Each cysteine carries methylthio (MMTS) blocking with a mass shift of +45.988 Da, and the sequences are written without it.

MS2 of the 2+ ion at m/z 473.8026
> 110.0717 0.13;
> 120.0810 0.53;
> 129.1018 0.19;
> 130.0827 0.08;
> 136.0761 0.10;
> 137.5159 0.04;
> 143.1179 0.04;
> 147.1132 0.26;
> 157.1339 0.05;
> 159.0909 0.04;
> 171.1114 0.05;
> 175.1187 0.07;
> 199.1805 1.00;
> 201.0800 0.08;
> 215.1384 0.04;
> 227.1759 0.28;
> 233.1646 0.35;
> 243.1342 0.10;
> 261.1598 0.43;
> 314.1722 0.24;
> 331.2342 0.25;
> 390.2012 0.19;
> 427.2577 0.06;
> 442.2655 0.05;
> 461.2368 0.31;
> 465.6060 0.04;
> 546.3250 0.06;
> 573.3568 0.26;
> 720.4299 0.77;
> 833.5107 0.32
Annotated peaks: 147.1132 -> y1, 331.2342 -> y3, 573.3568 -> y5, 720.4299 -> y6, 833.5107 -> y7, 227.1759 -> b2, 129.1018 -> y1-H2O, 442.2655 -> y4-H2O, 199.1805 -> a2, 215.1384 -> LE-CO internal, 233.1646 -> LF-CO internal, 243.1342 -> LE internal, 261.1598 -> LF internal, 314.1722 -> LEA internal, 390.2012 -> FLE internal, 427.2577 -> LEAL internal, 461.2368 -> FLEA internal, 120.0810 -> imm(F)
Peptide: ILFLEALK
Confidence in the match: 0.99
Formula: C47H79N9O11 | Monoisotopic mass: 945.5899 Da | Intensity explained: 88% | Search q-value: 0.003 | Order not shown by the fragments: L4-E5, A6-L7

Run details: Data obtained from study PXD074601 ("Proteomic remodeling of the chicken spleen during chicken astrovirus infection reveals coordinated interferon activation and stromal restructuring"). This one is from Gallus gallus. Sample conditions: strain: specific-pathogen-free White Leghorn; material: spleen; time: 4 days post-infection. Enzyme: trypsin. Spectrometer: Q Exactive.